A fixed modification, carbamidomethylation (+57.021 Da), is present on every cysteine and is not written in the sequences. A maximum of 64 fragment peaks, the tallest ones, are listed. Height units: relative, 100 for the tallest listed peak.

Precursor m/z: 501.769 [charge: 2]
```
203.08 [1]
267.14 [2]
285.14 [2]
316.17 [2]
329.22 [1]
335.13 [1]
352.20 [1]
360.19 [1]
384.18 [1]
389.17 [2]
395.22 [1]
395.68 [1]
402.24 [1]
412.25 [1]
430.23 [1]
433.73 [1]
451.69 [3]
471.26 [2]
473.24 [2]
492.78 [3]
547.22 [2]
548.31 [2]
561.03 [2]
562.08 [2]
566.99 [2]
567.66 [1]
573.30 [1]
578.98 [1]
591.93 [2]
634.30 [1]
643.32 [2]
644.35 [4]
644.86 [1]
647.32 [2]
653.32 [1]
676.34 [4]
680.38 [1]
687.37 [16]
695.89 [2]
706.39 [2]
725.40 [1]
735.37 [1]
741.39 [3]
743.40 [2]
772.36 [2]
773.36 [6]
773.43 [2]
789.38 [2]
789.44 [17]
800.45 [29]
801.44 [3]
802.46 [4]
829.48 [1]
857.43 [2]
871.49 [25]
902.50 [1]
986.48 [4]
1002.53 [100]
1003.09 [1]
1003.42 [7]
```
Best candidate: MALK(hib)NPDK (strong, 85%)
Mods: hydroxyisobutyrylation on K4; Theoretical neutral mass: 1001.5216 Da; Matched intensity: 61%; Bond coverage: 6 of 7; From protein: Serine protease inhibitor A3M (Serpina3m, Q03734); Protein positions: 62-69; Neutral mass: 1001.523 Da
Fragment annotation:
```
203.08 [1] b2
267.14 [2] ?
285.14 [2] ?
316.17 [2] b3
329.22 [1] ?
335.13 [1] ?
352.20 [1] ?
360.19 [1] ?
384.18 [1] ?
389.17 [2] ?
395.22 [1] ?
395.68 [1] ?
402.24 [1] ?
412.25 [1] ?
430.23 [1] ?
433.73 [1] ?
451.69 [3] ?
471.26 [2] ?
473.24 [2] y4
492.78 [3] ?
547.22 [2] ?
548.31 [2] ?
561.03 [2] ?
562.08 [2] ?
566.99 [2] ?
567.66 [1] ?
573.30 [1] ?
578.98 [1] ?
591.93 [2] ?
634.30 [1] ?
643.32 [2] ?
644.35 [4] b5
644.86 [1] ?
647.32 [2] ?
653.32 [1] ?
676.34 [4] ?
680.38 [1] ?
687.37 [16] y5
695.89 [2] ?
706.39 [2] ?
725.40 [1] ?
735.37 [1] ?
741.39 [3] b6
743.40 [2] ?
772.36 [2] ?
773.36 [6] ?
773.43 [2] ?
789.38 [2] ?
789.44 [17] ?
800.45 [29] y6
801.44 [3] ?
802.46 [4] ?
829.48 [1] ?
857.43 [2] ?
871.49 [25] y7
902.50 [1] ?
986.48 [4] ?
1002.53 [100] prec
1003.09 [1] ?
1003.42 [7] ?
```

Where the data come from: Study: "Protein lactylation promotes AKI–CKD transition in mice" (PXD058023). Origin (species): Mus musculus. The sample: material: kidney. Enzyme used for proteolysis: trypsin. The data come from timsTOF Pro. Note that fragments of known charge are reported as if singly charged.